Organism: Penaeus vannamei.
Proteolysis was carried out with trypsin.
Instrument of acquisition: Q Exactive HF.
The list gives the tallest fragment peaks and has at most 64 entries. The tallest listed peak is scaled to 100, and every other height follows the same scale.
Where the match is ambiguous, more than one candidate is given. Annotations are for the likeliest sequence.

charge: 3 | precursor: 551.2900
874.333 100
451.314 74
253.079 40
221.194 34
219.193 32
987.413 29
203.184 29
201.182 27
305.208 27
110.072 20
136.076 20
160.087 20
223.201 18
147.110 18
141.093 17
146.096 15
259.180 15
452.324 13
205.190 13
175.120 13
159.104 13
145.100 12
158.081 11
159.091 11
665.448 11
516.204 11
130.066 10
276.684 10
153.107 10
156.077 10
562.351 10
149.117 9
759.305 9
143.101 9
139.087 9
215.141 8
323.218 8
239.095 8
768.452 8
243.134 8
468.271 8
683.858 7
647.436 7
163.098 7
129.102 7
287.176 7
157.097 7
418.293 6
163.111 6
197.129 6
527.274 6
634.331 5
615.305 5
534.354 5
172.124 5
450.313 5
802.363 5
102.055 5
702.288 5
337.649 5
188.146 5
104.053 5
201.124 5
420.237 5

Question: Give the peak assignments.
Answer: 451.314 (y1 +K(itraq8)) | 276.684 (y2^2+ +T) | 665.448 (y3 +L) | 516.204 (b4) | 702.288 (b5 +W) | 759.305 (b6 +G) | 874.333 (b7 +D) | 987.413 (b8 +L) | 534.354 (y2-H2O) | 647.436 (y3-H2O) | 102.055 (E immonium) | 159.091 (W immonium)

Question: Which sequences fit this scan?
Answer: DRDEWGDLLTK(itraq8), probability 0.99

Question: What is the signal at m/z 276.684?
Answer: The ion observed at m/z 276.684 is y2^2+. It represents the last 2 residues (TK), charge 2+.

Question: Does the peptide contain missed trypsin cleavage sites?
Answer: Count: 1. Location: after R2.

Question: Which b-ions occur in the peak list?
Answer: b4, b5, b6, b7 and b8.